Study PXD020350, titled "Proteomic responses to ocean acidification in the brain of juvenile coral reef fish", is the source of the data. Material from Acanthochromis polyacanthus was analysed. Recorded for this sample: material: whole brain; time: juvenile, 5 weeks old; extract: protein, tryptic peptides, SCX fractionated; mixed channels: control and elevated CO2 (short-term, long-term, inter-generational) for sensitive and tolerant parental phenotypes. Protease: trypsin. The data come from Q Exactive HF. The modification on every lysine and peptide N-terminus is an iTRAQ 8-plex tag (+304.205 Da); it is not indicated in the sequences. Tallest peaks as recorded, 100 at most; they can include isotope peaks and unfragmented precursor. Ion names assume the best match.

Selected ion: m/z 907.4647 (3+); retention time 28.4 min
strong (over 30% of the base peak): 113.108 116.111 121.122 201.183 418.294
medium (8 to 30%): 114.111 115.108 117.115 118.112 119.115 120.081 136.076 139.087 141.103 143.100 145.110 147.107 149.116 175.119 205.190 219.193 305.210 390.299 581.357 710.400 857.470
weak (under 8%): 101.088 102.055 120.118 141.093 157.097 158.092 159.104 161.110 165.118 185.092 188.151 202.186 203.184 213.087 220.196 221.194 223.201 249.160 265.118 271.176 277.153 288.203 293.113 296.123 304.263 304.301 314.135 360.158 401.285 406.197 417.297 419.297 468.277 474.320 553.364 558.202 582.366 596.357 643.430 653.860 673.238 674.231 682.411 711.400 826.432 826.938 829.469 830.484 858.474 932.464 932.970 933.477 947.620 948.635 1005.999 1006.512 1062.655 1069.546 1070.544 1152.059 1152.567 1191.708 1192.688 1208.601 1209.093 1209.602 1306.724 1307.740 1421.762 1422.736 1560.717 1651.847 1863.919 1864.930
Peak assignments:
102.055  immonium E
113.108  reporter ion
114.111  reporter ion
115.108  reporter ion
116.111  reporter ion
117.115  reporter ion
118.112  reporter ion
119.115  reporter ion
120.118  reporter ion
121.122  reporter ion
136.076  immonium Y
158.092  y1-NH3
175.119  y1
185.092  internal PD-CO
213.087  internal PD
265.118  internal YE-CO
271.176  y2-NH3
288.203  y2
293.113  internal YE
296.123  internal PDT-H2O
305.210  whole tag
314.135  internal PDT
390.299  a1
401.285  y3
417.297  y4²⁺
418.294  b1
419.297  b1 iso1
474.320  y5²⁺
553.364  a2
558.202  internal PDTED
581.357  b2
596.357  y7²⁺
653.860  y8²⁺
682.411  a3
710.400  b3
711.400  b3 iso1
826.432  y11²⁺
826.938  y11²⁺ iso1
829.469  a4
857.470  b4
858.474  b4 iso1
932.464  y13²⁺
932.970  y13²⁺ iso1
933.477  y13²⁺ iso2
947.620  y5
1005.999  y14²⁺
1062.655  y6
1069.546  b6
1070.544  b6 iso1
1152.059  y16²⁺
1152.567  b7-H2O
1191.708  y7
1208.601  b15-NH3²⁺
1209.093  b15-NH3²⁺ iso1
1209.602  b15-NH3²⁺ iso2
1306.724  y8
1421.762  y9
1651.847  y11
1863.919  y13
1864.930  y13 iso1
Best candidate: IYEFPDTEDDEDNKLIR, 0.99
PTMs: only the fixed ones; Molecular formula: C106[13C]14H186N28[15N]2O41; Theoretical neutral mass: 2719.3802 Da; Backbone bonds with an ion: 14 of 16; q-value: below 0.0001; Source protein: Septin (A0A3Q1G0U5); Precursor neutral mass: 2719.372 Da; Residues the ladder does not order: P5-D6, T7-E8